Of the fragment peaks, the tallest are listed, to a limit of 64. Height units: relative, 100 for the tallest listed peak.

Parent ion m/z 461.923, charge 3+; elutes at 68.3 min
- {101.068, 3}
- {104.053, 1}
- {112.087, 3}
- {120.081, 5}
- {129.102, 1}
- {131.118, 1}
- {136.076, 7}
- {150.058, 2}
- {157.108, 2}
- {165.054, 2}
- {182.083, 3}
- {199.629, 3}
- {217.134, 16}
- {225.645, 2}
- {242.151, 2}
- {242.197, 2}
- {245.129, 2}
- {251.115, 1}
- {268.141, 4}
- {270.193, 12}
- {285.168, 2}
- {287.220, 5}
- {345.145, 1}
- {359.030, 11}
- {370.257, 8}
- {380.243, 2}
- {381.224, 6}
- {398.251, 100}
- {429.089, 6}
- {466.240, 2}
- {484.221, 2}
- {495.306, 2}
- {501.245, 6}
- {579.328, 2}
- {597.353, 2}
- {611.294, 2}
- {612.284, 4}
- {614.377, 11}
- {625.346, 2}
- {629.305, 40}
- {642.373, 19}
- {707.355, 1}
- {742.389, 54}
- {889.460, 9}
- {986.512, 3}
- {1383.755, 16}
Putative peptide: RLQPFLQRYY
Estimated confidence: very strong
Other possibilities: none found
Explained intensity: 87% | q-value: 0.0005 | Neutral mass: 1382.747 Da
Matched peaks: 112.087 = R-NH3 immonium, 120.081 = F immonium, 136.076 = Y immonium, 182.083 = y1, 199.629 = b3 2+, 217.134 = int. PF-CO, 242.151 = int. LQ, 242.197 = a2, 245.129 = int. PF, 270.193 = b2, 285.168 = int. QR, 345.145 = y2, 370.257 = a3, 380.243 = b3-H2O, 381.224 = b3-NH3, 398.251 = b3, 484.221 = y3-NH3, 495.306 = b4, 501.245 = y3, 611.294 = y4-H2O, 612.284 = y4-NH3, 614.377 = a5, 625.346 = b5-NH3, 629.305 = y4, 642.373 = b5, 742.389 = y5, 889.460 = y6, 986.512 = y7, 1383.755 = parent

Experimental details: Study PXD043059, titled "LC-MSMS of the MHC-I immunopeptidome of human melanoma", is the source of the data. Sample origin: Homo sapiens. Sample conditions: extract: MHC class I immunoprecipitated peptides. No protease was added before measurement. The measurements were made on orbitrap.